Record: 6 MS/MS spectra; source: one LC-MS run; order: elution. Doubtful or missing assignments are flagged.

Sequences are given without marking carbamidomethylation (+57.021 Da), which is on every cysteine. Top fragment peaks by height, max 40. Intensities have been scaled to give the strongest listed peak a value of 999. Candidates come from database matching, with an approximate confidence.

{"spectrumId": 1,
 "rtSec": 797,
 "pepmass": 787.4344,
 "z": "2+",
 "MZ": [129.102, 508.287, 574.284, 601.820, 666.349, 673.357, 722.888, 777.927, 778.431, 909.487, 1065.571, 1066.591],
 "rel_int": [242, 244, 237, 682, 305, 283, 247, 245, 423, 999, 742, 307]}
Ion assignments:
- y6, 574.284
- y7, 673.357
- y9, 909.487
- y11, 1065.571
- y12^2, 601.820
- y13^2, 666.349
- y14^2, 722.888
- b4, 508.287
- prec-18^2, 777.927
- prec-17^2, 778.431
Top candidate: KLEHGVHVVSGTPGR selected as M+1 99%
Formula: C68H113N23O20
Calculated mass: 1571.8532 Da

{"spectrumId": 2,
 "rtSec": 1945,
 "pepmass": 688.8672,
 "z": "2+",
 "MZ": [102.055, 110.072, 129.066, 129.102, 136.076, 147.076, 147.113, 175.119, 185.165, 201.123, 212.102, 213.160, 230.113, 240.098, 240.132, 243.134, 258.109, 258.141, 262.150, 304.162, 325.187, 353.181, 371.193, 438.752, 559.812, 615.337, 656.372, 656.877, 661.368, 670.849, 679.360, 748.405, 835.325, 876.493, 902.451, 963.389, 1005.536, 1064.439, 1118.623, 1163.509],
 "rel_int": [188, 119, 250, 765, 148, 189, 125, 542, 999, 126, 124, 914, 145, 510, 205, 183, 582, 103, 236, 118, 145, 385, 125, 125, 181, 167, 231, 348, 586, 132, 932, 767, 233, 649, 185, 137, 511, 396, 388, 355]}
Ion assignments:
- y1, 175.119
- y2, 304.162
- y5, 661.368
- y6, 748.405
- y7, 876.493
- y7^2, 438.752
- y8, 1005.536
- y9, 1118.623
- y9^2, 559.812
- b2, 258.109
- b3, 371.193
- y10-17^2, 615.337
- b2-18, 240.098
- b3-18, 353.181
- a1, 102.055
- a2, 230.113
- prec-18^2, 679.360
- int. LE, 243.134
Top candidate: EQLEKSPFLER selected as M+1 99%
Formula: C61H98N16O20
Calculated mass: 1374.7143 Da

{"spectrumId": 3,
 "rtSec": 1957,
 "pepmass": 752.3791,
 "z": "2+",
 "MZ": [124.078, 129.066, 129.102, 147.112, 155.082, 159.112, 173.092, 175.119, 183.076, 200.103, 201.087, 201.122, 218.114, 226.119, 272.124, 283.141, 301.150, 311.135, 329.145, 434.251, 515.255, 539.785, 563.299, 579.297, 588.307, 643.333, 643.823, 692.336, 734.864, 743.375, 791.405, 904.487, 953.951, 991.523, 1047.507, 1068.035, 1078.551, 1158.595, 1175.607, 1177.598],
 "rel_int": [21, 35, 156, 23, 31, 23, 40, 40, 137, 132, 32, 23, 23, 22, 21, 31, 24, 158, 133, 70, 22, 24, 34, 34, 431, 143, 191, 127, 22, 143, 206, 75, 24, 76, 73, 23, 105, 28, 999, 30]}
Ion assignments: nothing assigned
Top candidate: unidentified

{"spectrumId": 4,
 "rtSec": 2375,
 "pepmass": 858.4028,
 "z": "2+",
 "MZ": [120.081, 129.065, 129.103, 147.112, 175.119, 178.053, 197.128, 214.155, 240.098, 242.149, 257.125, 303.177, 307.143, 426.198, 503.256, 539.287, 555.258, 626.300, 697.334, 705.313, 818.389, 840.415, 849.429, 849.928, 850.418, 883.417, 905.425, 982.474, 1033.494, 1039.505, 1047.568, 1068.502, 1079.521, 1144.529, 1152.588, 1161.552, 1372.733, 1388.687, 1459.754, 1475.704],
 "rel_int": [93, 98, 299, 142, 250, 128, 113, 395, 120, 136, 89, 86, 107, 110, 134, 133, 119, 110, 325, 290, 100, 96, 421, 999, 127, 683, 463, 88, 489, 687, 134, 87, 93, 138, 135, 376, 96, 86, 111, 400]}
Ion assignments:
- y1, 175.119
- y5, 555.258
- y6, 626.300
- y7, 697.334
- y8, 883.417
- y9, 982.474
- y10, 1039.505
- y11, 1152.588
Top candidate: GMEGSTLGVWAAHGEGR selected as M+1 99%
Formula: C72H111N23O24S
Calculated mass: 1713.7893 Da

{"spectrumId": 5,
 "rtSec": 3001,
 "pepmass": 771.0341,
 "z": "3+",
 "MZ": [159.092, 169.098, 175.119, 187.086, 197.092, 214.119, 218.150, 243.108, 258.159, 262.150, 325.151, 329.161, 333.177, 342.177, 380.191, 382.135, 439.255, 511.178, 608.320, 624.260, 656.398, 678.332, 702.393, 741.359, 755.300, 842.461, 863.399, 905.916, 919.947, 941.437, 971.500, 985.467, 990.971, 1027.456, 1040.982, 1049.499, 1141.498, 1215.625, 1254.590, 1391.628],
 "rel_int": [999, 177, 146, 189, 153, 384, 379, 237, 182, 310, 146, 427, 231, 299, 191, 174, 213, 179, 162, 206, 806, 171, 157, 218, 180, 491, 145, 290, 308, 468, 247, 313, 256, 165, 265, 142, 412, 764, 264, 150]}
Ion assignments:
- y1, 175.119
- y5, 678.332
- y8, 1027.456
- y9, 1141.498
- y10, 1254.590
- y11, 1391.628
- y15^2, 905.916
- y16^2, 941.437
- y17^2, 990.971
- b3, 329.161
- immonium W, 159.092
Top candidate: AAWVAGQYAHINFSDQNNFR selected as M+2 90%
Formula: C104H145N31O30
Calculated mass: 2308.0774 Da

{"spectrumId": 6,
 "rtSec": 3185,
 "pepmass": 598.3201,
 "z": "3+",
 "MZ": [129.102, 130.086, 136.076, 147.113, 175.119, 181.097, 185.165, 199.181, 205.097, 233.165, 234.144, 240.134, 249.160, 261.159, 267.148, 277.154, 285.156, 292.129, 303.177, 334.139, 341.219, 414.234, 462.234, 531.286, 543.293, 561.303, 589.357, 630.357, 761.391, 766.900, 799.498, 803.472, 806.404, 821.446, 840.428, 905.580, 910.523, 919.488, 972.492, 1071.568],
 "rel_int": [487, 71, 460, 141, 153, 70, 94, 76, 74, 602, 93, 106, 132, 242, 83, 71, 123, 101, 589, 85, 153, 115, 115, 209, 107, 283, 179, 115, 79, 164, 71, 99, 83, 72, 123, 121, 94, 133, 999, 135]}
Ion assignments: nothing assigned
Top candidate: not identified

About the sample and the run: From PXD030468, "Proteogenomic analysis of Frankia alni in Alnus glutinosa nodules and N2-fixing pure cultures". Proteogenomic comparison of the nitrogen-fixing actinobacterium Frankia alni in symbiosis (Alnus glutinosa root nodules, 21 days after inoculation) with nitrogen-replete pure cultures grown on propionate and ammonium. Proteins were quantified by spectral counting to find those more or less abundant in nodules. Pellets lysed in LDS buffer with bead-beating, short SDS-PAGE, single-band in-gel reduction, iodoacetamide alkylation and trypsin digestion. NanoLC C18 60 min gradient on a Q Exactive HF, Top20 data-dependent acquisition, spectral counting. Conditions of this sample: organism: Frankia alni; strain: ACN14a. Cleaved with trypsin. Mass spectrometer: Q Exactive HF.